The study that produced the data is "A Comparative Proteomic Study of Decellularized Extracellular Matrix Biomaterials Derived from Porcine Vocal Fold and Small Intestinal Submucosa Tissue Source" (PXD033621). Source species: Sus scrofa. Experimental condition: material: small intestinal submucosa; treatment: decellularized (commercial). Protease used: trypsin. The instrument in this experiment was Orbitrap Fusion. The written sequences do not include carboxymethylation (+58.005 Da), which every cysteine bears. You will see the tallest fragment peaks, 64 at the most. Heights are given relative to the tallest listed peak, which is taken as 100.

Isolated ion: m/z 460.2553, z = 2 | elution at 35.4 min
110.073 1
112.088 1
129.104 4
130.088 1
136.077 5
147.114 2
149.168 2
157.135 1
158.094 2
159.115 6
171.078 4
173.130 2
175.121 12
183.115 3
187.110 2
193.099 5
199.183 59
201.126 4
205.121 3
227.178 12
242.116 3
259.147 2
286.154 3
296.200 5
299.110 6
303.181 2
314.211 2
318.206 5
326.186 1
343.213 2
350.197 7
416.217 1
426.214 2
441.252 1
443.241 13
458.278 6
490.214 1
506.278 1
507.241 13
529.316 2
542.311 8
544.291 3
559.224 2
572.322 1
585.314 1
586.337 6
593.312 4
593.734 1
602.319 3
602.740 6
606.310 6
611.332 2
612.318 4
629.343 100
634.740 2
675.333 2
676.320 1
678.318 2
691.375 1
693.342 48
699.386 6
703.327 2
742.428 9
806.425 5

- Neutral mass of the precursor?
  Evaluating 2 × (m/z − 1.00728) gives 918.496 Da.

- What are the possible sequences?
  IISVGM[Oxidation]QR [very high]

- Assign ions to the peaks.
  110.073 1 ?
112.088 1 immonium R-NH3
129.104 4 ?
130.088 1 ?
136.077 5 ?
147.114 2 ?
149.168 2 ?
157.135 1 ?
158.094 2 y1-NH3
159.115 6 internal SV-CO
171.078 4 ?
173.130 2 internal IS-CO
175.121 12 y1
183.115 3 internal IS-H2O
187.110 2 internal SV
193.099 5 ?
199.183 59 a2
201.126 4 internal IS
205.121 3 ?
227.178 12 b2
242.116 3 ?
259.147 2 ?
286.154 3 y2-NH3
296.200 5 b3-H2O
299.110 6 ?
303.181 2 y2
314.211 2 b3
318.206 5 ?
326.186 1 ?
343.213 2 ?
350.197 7 ?
416.217 1 ?
426.214 2 ?
441.252 1 ?
443.241 13 y4-CH4SO
458.278 6 ?
490.214 1 y4-NH3
506.278 1 ?
507.241 13 y4
529.316 2 ?
542.311 8 y5-CH4SO
544.291 3 ?
559.224 2 ?
572.322 1 ?
585.314 1 ?
586.337 6 ?
593.312 4 ?
593.734 1 ?
602.319 3 ?
602.740 6 ?
606.310 6 y5
611.332 2 ?
612.318 4 ?
629.343 100 y6-CH4SO
634.740 2 ?
675.333 2 y6-H2O
676.320 1 y6-NH3
678.318 2 ?
691.375 1 ?
693.342 48 y6
699.386 6 ?
703.327 2 ?
742.428 9 y7-CH4SO
806.425 5 y7

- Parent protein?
  Collagen alpha-5(VI) chain (COL6A5, A0A8D1H7U8), residues 159 to 166 (other genes whose proteins hold it: 20).